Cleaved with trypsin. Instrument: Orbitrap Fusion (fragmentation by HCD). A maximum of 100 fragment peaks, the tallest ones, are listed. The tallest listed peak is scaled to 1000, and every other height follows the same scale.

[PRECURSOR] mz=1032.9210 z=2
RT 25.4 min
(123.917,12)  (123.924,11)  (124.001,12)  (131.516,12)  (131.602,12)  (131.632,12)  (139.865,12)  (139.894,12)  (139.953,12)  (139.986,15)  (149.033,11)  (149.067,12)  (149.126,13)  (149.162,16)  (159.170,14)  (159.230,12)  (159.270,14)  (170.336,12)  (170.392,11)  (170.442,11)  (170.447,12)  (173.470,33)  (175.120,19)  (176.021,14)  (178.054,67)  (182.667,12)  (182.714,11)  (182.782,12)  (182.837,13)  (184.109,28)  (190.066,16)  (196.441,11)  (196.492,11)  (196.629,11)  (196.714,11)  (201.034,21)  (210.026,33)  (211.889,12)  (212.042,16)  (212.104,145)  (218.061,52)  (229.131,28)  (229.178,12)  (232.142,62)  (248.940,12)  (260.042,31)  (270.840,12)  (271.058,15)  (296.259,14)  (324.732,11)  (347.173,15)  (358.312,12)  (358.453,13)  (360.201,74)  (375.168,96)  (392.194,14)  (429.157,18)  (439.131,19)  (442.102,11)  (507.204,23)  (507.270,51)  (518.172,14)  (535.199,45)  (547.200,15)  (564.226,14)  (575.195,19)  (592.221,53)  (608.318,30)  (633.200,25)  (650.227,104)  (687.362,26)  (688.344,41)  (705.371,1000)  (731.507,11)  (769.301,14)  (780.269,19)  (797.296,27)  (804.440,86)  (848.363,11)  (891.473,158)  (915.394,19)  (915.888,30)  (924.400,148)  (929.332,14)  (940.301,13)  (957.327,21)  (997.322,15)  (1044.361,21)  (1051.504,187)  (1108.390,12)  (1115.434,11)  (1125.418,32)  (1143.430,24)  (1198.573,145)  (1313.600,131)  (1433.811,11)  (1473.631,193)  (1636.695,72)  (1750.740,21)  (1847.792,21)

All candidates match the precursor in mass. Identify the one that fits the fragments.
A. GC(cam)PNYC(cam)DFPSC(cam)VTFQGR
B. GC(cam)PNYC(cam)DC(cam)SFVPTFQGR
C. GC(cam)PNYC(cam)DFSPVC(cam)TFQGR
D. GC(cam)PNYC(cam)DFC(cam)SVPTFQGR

D, GC(cam)PNYC(cam)DFC(cam)SVPTFQGR. In terms of matched b and y ions, the counts are 16 for A, 17 for B, 16 for C and 19 for D.

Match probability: 0.99
Fragment ions:
mz,ion
175.12,y1
232.14,y2
360.20,y3
507.27,y4
608.32,y5
705.37,y6
804.44,y7
891.47,y8
1051.50,y9
1198.57,y10
1313.60,y11
1473.63,y12
1636.70,y13
1750.74,y14
1847.79,y15
924.40,y15^2
218.06,b2
429.16,b4
592.22,b5
687.36,y6-H2O
688.34,y6-NH3
915.39,y15-H2O^2
915.89,y15-NH3^2
575.20,b5-NH3
997.32,b8-NH3
190.07,a2
564.23,a5
184.11,int(PN-CO)
212.10,int(PN)
375.17,int(PNY)
439.13,int(YC(cam)D)
535.20,int(C(cam)PNY)
650.23,int(PNYC(cam)D)
797.30,int(PNYC(cam)DF)